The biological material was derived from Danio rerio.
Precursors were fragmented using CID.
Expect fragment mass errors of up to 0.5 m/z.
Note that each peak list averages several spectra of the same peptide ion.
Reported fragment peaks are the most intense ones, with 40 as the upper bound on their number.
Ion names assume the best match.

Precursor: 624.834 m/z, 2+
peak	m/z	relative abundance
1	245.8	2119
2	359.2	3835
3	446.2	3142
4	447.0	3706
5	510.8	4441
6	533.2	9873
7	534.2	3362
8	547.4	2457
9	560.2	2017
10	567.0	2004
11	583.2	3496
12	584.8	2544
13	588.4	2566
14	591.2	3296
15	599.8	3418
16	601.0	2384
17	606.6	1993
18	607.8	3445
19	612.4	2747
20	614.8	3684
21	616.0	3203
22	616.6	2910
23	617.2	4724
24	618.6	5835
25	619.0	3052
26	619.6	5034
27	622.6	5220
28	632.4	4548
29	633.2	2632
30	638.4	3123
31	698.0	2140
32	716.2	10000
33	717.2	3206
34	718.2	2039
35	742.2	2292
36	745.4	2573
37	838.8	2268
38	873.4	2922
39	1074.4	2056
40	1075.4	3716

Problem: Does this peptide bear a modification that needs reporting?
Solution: Yep: oxidation on M3.

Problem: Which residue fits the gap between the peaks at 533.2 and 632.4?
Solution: The observed gap, 99.2, agrees with the residue mass of valine (V), 99.1.

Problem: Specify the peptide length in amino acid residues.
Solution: A total of 11 residues.

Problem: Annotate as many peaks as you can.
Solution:
- 359.2: y3
- 446.2: y4
- 533.2: y5
- 632.4: y6
- 745.4: y7
- 873.4: y8
- 510.8: y9^2+
- 617.2: b5
- 716.2: b6
- 1074.4: b10
- 534.2: y5 iso1
- 717.2: b6 iso1

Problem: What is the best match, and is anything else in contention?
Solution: DLM[Oxidation]QLVSSLAR
Conf.: 99%

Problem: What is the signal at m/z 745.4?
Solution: That's y7 at m/z 745.4, in other words the last 7 residues (LVSSLAR), charge 1+.

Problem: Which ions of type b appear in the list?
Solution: b5, b6 and b10.

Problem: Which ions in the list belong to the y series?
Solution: y3, y4, y5, y6, y7, y8 and y9.